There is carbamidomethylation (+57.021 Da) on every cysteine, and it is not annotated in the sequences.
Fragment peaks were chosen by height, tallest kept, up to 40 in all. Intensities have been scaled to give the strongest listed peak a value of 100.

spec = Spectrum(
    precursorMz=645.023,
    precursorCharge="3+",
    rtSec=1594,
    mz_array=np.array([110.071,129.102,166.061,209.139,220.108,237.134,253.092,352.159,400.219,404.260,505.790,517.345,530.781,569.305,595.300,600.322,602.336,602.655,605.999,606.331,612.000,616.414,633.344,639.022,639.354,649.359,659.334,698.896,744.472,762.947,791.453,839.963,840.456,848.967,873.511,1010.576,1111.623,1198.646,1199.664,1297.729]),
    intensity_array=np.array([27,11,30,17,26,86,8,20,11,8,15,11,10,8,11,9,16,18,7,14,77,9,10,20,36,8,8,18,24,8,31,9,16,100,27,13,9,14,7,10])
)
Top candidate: VHDGKVVSTHEQVLRTK [very high]
Mods: none
Formula: C83H141N27O26
Monoisotopic mass: 1932.0541 Da
Backbone bonds with an ion: 14 of 16
From protein: Keratin, type I cytoskeletal 14 (KRT14, P02533)
Assignments:
imm. H: 110.071
y1-H2O: 129.102
a2: 209.139
b2: 237.134
internal-HD: 253.092
b3: 352.159
internal-DGKV: 400.219
y3: 404.260
y8²⁺: 505.790
y4: 517.345
b10²⁺: 530.781
b11²⁺: 595.300
y16³⁺: 612.000
y5: 616.414
precursor-H2O³⁺: 639.022
precursor-NH3³⁺: 639.354
y11²⁺: 649.359
b12²⁺: 659.334
y12²⁺: 698.896
y6: 744.472
y13²⁺: 762.947
y14²⁺: 791.453
y15-H2O²⁺: 839.963
y15-NH3²⁺: 840.456
y15²⁺: 848.967
y7: 873.511
y8: 1010.576
y9: 1111.623
y10: 1198.646
y11: 1297.729

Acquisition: The origin of the sample is Homo sapiens. Note that fragmentation was by HCD.